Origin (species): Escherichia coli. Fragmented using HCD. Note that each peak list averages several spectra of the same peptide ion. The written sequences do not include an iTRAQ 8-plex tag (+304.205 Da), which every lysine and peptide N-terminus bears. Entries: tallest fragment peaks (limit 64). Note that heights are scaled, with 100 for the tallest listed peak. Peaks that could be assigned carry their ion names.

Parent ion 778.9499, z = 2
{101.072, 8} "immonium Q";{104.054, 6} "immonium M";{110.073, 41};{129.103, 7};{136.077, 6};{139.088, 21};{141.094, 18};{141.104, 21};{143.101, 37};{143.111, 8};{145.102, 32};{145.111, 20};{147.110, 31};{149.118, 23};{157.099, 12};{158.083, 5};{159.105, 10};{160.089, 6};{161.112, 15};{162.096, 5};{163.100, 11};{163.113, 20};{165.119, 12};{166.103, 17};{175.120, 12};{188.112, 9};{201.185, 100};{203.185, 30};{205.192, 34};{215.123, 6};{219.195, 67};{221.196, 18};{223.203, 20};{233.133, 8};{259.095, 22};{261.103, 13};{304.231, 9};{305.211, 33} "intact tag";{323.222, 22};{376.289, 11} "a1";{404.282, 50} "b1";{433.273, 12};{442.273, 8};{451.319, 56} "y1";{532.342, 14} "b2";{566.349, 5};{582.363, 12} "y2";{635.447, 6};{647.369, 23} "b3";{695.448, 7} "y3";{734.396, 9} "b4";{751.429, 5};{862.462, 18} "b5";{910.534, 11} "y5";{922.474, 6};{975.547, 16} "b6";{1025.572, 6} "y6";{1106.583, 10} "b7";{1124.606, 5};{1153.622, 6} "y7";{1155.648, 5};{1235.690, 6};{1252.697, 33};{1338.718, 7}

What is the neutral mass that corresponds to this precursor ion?
Multiplying (m/z − 1.00728) by 2 gives a neutral mass of 1555.885 Da.

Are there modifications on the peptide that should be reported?
None.

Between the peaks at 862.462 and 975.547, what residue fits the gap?
The step is 113.085; leucine or isoleucine (L/I) has residue mass 113.084 and matches it.

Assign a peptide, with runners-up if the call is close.
VQDSQLMK, confident

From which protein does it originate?
Riboflavin synthase (ribC, P0AFU8), residues 125 to 132.

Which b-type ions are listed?
b1, b2, b3, b4, b5, b6 and b7.

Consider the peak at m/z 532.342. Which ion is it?
The peak at m/z 532.342 is b2: the first 2 residues (VQ), charge 1+.